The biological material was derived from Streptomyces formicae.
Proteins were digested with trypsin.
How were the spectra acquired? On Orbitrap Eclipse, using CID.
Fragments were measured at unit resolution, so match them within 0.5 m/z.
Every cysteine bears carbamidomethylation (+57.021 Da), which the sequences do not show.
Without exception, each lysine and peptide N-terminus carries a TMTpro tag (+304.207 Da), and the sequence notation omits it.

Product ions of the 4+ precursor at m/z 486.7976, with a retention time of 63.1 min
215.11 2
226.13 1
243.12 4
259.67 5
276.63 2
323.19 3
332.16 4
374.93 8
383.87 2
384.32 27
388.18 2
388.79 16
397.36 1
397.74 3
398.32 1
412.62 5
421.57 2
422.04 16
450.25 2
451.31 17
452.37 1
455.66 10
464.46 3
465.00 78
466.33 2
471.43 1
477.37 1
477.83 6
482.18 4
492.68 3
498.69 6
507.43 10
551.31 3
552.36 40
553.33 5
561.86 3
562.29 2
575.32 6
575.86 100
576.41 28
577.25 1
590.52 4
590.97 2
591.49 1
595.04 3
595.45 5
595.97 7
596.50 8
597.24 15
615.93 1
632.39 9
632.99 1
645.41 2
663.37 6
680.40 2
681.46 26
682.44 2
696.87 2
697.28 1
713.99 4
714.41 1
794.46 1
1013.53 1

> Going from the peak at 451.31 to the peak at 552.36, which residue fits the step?
It works out to 101.05, which fits threonine (T) (residue mass 101.05).

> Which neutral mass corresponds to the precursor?
Using (m/z − 1.00728) × 4, the mass is 1943.161 Da.

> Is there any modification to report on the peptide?
Modifications to report: none.

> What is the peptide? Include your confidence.
#1 GRPVWLHIETK (0.99)

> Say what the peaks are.
259.67: b2++
276.63: y2++
384.32: b7+++
397.74: y4++
422.04: b8+++
451.31: y1
452.37: y1 isotope
465.00: b9+++
507.43: b6++
552.36: y2
553.33: y2 isotope
575.86: b7++
597.24: b3-H2O
632.39: b8++
663.37: y3-H2O
681.46: y3
682.44: y3 isotope
696.87: b9++
713.99: y9++

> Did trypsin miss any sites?
Missed cleavages: none.